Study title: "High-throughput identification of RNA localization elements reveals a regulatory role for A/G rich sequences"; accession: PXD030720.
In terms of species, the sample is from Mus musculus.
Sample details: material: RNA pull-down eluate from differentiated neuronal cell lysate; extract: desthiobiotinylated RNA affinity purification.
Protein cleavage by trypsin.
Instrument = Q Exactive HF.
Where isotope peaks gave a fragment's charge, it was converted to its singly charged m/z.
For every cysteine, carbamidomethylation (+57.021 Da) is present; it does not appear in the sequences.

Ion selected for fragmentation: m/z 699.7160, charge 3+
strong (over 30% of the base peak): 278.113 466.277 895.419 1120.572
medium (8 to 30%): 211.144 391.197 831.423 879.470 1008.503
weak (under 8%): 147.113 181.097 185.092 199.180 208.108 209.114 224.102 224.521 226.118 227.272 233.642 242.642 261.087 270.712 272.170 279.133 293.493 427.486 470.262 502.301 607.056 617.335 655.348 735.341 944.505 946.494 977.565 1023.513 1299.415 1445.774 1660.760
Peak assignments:
233.642: y4^2
272.170: y2
466.277: y4
617.335: y12^2
879.470: y8
977.565: b10
1023.513: y10
1120.572: y11
Candidate peptides:
* LSPSPTAPILPSGPSTQPPPR (high)
PTMs: none; Formula: C94H153N25O29; Calculated mass: 2096.1266 Da; Mass error: -0.2 ppm; Cleavages seen: 6 of 20; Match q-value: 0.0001; Observed mass: 2096.126 Da; Stretches of unproven order: L1-I9, S12-G13, P14-Q17, P20-R21